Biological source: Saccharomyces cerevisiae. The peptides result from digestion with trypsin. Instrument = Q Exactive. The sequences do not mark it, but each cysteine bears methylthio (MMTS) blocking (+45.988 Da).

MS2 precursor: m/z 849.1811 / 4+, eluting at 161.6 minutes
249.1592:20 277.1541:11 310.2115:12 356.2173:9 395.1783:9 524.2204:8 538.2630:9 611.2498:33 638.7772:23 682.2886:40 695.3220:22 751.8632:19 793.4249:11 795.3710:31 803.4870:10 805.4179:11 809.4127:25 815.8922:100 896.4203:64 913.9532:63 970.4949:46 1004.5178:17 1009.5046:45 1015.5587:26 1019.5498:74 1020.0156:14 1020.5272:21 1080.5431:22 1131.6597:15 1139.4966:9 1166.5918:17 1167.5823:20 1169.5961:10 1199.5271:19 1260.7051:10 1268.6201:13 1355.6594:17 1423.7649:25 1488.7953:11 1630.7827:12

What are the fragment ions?
395.1783 = y3; 524.2204 = y4; 611.2498 = y5; 682.2886 = y6; 795.3710 = y7; 896.4203 = y8; 1009.5046 = y9; 1080.5431 = y10; 1167.5823 = y11; 1268.6201 = y12; 1355.6594 = y13; 1139.4966 = b10; 638.7772 = b11++; 695.3220 = b12++; 751.8632 = b13++; 1630.7827 = b14; 815.8922 = b14++; 913.9532 = b16++; 970.4949 = b17++; 310.2115 = internal PVL

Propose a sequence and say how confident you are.
RSGTTNTYEEHILQPVLVSTSAITLASECVK - 99%
Likely co-fragmented peptide: LIEFGFTDEM[Oxidation]IAM[Oxidation]PISALSGGWK (3+, m/z 849.08): 356.2173 = b3; 805.4179 = y8; 1015.5587 = y10; 1199.5271 = b10